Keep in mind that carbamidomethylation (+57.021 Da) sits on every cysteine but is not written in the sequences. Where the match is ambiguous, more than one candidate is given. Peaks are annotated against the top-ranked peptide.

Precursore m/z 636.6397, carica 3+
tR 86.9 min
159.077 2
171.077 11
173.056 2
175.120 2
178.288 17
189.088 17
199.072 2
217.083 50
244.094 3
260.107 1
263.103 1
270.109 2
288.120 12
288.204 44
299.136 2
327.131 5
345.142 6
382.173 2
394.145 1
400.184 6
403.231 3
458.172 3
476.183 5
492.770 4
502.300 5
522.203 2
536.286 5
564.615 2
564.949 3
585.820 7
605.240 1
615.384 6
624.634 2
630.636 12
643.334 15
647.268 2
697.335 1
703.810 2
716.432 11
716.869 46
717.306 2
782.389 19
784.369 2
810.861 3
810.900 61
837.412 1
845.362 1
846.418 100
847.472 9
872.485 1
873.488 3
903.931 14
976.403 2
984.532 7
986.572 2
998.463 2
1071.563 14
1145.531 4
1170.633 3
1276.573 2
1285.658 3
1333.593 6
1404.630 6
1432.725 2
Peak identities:
175.12  y1
189.09  a2
199.07  b2-H2O
217.08  b2
244.09  int DAG
260.11  int AGM
263.10  int FD
270.11  b3-H2O
288.12  b3
288.20  y2
327.13  b4-H2O
345.14  b4
394.15  int MFD
403.23  y3
458.17  b5-H2O
476.18  b5
492.77  y8^2+
502.30  y4
536.29  y9^2+
564.62  y15^3+
564.95  y15^3+ iso1
585.82  y10^2+
605.24  b6-H2O
615.38  y5
630.64  parent-H2O^3+
643.33  y11^2+
647.27  b12^2+
703.81  b13^2+
716.43  y6
716.87  y12^2+
782.39  y13^2+
810.86  b15^2+
810.90  y14^2+
837.41  y15-H2O^2+
846.42  y15^2+
847.47  y7
903.93  y16^2+
984.53  y8
1071.56  y9
1170.63  y10
1285.66  y11
1432.73  y12
First choice: TDAGMFDVSHMTIVDLR
How sure: 99%
Modifications: none | Theoretical neutral mass: 1906.8917 Da | Precursor mass error: +2.9 ppm | Explained intensity: 87% | Cleavages seen: 16 of 16 | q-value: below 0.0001 | Taxon: Escherichia coli | Observed mass: 1906.897 Da

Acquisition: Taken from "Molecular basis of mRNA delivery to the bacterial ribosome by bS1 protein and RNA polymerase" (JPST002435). The specimen is from Escherichia coli. The sample: fraction: peptide SEC fraction 10. Enzymatic digestion was performed using trypsin. Mass spectrometer: Orbitrap Fusion Lumos. Fragmentation method: HCD.